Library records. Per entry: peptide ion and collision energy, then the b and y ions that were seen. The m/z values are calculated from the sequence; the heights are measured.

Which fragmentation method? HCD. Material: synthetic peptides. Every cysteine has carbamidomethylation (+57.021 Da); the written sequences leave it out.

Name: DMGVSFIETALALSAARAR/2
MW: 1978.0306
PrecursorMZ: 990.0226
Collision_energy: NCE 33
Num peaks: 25
175.119 13 y1
246.156 3 y2
247.075 4 b2
304.096 18 b3
403.165 6 b4
490.197 3 b5
550.830 12 y11 2+
615.352 4 y12 2+
631.363 5 y6
637.265 4 b6
671.894 2 y13 2+
744.448 6 y7
745.428 4 y14 2+
750.349 3 b7
788.944 10 y15 2+
815.485 5 y8
838.478 3 y16 2+
866.989 8 y17 2+
928.569 4 y9
932.509 100 y18 2+
999.606 5 y10
1100.653 6 y11
1229.696 9 y12
1342.780 4 y13
1576.881 2 y15

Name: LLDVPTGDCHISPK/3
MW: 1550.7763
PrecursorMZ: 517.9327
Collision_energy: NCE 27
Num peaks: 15
227.175 10 b2
244.166 4 y2
331.198 4 y3
342.202 13 b3
441.271 2 b4
507.737 3 y9 2+
556.264 100 y10 2+
605.798 8 y11 2+
654.816 1 b12 2+
663.311 8 y12 2+
719.853 3 y13 2+
741.371 1 y6
913.420 3 y8
1014.467 3 y9
1111.520 6 y10

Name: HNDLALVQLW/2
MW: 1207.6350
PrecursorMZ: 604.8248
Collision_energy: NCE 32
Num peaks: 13
205.097 64 y1
252.109 5 b2
318.181 32 y2
332.674 7 b6 2+
367.136 8 b3
382.208 8 b7 2+
446.240 5 y3
480.220 6 b4
551.257 40 b5
664.341 100 b6
763.410 63 b7
891.468 55 b8
1004.552 11 b9

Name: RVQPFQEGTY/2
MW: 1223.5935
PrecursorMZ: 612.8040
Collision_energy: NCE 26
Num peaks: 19
182.081 54 y1
256.177 3 b2
283.129 25 y2
314.682 2 b5 2+
340.150 6 y3
378.711 5 b6 2+
384.235 100 b3
443.233 11 b7 2+
469.193 7 y4
471.743 11 b8 2+
522.267 25 b9 2+
597.251 4 y5
628.357 28 b5
756.415 58 b6
841.373 36 y7
885.458 44 b7
942.479 47 b8
969.431 2 y8
1043.527 48 b9

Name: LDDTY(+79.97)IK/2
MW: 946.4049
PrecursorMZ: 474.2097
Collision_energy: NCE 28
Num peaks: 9
147.113 5 y1
229.118 23 b2
260.197 8 y2
344.145 3 b3
503.227 17 y3
604.274 32 y4
688.223 3 b5
719.301 80 y5
834.328 100 y6

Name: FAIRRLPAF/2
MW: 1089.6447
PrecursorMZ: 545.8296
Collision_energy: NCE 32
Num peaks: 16
166.086 19 y1
219.113 8 b2
237.123 4 y2
322.703 9 b5 2+
334.176 15 y3
379.245 4 b6 2+
380.235 1 y6 2+
427.772 1 b7 2+
436.777 5 y7 2+
447.260 3 y4
463.290 6 b8 2+
472.295 100 y8 2+
488.298 2 b4
603.361 6 y5
644.399 3 b5
757.483 1 b6

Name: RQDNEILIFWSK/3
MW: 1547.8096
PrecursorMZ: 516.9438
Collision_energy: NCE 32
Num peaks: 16
147.113 5 y1
234.145 17 y2
257.622 1 b4 2+
285.167 3 b2
322.143 8 b5 2+
340.692 1 y5 2+
400.194 7 b3
420.224 22 y3
514.237 19 b4
567.293 35 y4
643.279 100 b5
680.377 30 y5
756.363 31 b6
793.461 34 y6
869.448 13 b7
906.545 3 y7

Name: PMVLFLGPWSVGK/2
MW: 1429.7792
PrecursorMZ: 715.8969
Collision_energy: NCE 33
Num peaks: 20
147.113 5 y1
204.134 14 y2
229.101 100 b2
303.203 9 y3
328.169 85 b3
390.235 14 y4
441.253 23 b4
576.314 2 y5
588.321 17 b5
673.367 19 y6
701.405 5 b6
730.388 55 y7
758.427 2 b7
843.472 32 y8
990.541 39 y9
1041.559 1 b9
1103.625 31 y10
1128.591 1 b10
1202.693 23 y11
1333.734 7 y12

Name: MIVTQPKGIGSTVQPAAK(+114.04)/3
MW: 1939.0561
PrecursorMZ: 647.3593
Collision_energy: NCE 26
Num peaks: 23
245.132 58 b2
261.156 34 y1
332.193 25 y2
344.200 12 b3
403.230 5 y3
445.248 3 b4
500.283 100 y4
573.307 6 b5
607.334 4 b12 2+
628.341 17 y5
684.386 30 y13 2+
720.898 7 b14 2+
727.410 3 y6
748.415 4 y14 2+
798.939 32 y15 2+
828.457 6 y7
848.473 90 y16 2+
905.015 13 y17 2+
968.560 5 b9
972.511 8 y9
1213.661 4 b12
1312.729 4 b13
1367.764 8 y13

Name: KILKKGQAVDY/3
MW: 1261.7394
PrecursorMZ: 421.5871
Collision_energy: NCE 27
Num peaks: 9
182.081 48 y1
242.186 3 b2
297.108 17 y2
355.270 2 b3
398.774 1 b7 2+
434.292 6 b8 2+
483.827 23 b9 2+
541.340 100 b10 2+
567.830 1 y10 2+

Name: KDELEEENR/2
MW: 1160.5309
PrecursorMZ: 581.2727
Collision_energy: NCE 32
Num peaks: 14
175.119 8 y1
244.129 14 b2
289.162 22 y2
373.172 7 b3
418.204 12 y3
486.256 5 b4
547.247 25 y4
615.298 4 b5
676.290 42 y5
789.374 36 y6
873.384 4 b7
918.416 51 y7
987.427 2 b8
1033.443 100 y8

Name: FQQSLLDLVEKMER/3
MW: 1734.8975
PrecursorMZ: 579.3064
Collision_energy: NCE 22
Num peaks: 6
276.134 34 b2
404.193 7 b3
566.805 7 y9 2+
623.347 3 y10 2+
666.863 28 y11 2+
730.893 100 y12 2+

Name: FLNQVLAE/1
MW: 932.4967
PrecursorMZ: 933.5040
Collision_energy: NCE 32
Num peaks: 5
261.160 63 b2
375.203 64 b3
503.261 100 b4
602.330 67 b5
715.414 11 b6